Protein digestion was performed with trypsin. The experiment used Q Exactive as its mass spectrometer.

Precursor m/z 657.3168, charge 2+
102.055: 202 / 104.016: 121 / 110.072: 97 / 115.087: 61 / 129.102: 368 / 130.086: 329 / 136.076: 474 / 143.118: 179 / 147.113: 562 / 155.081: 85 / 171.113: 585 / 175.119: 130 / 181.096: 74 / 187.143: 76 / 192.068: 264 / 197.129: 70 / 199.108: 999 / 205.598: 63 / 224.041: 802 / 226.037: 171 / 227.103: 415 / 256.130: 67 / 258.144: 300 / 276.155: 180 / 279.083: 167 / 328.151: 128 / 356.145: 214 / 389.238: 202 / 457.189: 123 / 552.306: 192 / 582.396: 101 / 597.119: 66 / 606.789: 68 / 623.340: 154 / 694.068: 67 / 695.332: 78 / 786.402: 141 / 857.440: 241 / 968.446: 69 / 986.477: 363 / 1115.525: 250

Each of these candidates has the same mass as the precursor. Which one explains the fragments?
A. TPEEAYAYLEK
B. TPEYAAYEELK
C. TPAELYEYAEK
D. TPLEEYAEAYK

Choice A, TPEEAYAYLEK. Count of matched b and y ions: 13 for A, 7 for B, 5 for C and 4 for D.

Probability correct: 99%
Fragment matches: 102.055 [Imm-E] | 129.102 [y1-18] | 130.086 [y1-17] | 136.076 [Imm-Y] | 147.113 [y1] | 171.113 [a2] | 181.096 [b2-18] | 199.108 [b2] | 227.103 [internal-PE] | 258.144 [y2-18] | 276.155 [y2] | 328.151 [b3] | 356.145 [internal-PEE] | 389.238 [y3] | 457.189 [b4] | 552.306 [y4] | 606.789 [y10(2+)] | 623.340 [y5] | 786.402 [y6] | 857.440 [y7] | 986.477 [y8] | 1115.525 [y9]